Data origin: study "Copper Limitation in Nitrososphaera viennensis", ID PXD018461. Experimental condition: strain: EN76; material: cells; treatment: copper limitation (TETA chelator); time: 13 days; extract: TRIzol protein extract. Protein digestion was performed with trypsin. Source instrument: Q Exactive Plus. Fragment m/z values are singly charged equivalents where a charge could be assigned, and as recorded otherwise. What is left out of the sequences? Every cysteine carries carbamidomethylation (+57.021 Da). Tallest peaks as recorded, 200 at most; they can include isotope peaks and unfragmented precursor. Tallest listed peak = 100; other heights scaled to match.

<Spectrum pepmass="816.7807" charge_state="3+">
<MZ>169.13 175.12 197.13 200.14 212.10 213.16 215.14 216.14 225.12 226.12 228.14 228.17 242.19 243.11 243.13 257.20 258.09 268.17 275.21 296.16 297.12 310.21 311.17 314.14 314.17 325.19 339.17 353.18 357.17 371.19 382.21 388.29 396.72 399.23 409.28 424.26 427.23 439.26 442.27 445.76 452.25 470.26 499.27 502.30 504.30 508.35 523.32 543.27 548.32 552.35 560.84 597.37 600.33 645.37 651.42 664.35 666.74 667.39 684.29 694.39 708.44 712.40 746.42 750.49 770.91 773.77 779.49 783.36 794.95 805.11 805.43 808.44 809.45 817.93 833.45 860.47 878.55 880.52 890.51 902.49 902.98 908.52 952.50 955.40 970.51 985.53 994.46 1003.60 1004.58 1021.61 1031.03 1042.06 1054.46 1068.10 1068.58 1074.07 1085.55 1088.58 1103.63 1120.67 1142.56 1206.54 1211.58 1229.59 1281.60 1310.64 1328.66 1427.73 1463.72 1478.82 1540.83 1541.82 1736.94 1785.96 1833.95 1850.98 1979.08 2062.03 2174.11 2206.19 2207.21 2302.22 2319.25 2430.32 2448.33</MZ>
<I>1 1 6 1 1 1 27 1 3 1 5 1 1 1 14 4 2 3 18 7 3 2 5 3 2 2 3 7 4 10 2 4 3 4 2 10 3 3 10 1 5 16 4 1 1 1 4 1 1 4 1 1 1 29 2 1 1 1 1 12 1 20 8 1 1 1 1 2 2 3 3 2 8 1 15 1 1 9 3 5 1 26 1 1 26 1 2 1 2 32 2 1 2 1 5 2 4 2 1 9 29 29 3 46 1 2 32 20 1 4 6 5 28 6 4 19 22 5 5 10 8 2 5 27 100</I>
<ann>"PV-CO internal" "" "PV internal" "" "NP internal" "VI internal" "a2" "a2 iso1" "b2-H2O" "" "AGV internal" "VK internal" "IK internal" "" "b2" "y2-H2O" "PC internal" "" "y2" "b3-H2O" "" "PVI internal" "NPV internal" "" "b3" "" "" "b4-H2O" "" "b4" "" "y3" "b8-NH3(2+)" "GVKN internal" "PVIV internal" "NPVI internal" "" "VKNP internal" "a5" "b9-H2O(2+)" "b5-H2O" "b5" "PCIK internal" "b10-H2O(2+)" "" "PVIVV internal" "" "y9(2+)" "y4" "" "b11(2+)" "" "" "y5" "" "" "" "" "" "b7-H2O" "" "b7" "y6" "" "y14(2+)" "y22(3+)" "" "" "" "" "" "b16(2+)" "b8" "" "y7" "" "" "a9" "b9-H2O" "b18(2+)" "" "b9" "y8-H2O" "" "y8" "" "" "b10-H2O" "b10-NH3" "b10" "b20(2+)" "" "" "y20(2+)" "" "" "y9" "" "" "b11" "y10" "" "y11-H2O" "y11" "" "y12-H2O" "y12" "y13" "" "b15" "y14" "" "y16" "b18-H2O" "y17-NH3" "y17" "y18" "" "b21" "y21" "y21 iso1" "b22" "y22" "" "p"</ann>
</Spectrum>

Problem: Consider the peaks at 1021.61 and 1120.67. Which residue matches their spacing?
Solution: For a gap of 99.06, the match is valine (V), with residue mass 99.07.

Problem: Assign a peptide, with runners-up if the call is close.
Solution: ELAGVKNPVIVVSGDHSTPCIKK - 0.99